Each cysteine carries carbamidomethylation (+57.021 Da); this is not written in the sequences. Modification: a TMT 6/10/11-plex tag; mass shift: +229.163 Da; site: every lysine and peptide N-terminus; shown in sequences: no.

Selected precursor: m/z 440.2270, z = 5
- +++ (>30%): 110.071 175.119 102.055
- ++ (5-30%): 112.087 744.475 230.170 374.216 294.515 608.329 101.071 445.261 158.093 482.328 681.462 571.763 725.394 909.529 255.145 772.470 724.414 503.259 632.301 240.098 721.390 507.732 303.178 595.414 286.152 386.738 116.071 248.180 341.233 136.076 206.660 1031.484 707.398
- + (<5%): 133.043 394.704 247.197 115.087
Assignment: RILCHEQQDREEAQR
ID confidence: 99%
Molecular formula: C86[13C]4H150N31[15N]O30S; Precursor error: -1.6 ppm; Intensity explained: 73%; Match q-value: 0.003; Protein match: Serine/threonine-protein kinase 16 (STK16, O75716); Protein's organism: Homo sapiens; Order not shown by the fragments: R1-C4, E6-Q7, Q8-D9
Identified fragments: H immonium (110.071), y1 (175.119), E immonium (102.055), R-NH3 immonium (112.087), a4 (744.475), whole tag (230.170), y3 (374.216), Q immonium (101.071), y1-NH3 (158.093), b2-NH3 (482.328), y9-NH3 2+ (571.763), b5 (909.529), b4 (772.470), y4 (503.259), y5 (632.301), y8-NH3 2+ (507.732), y2 (303.178), b3-NH3 (595.414), y2-NH3 (286.152), b4 2+ (386.738), y8 (1031.484), C(cam) immonium (133.043), y6 2+ (394.704)

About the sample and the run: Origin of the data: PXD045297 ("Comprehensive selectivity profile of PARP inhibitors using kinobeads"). Sample source (organism): Homo sapiens. Experimental condition: material: lysate mix of HEK293, K-562, HepG2 cells and placenta; method: kinobeads pull-down, TMT labelled. Enzyme used for proteolysis: trypsin.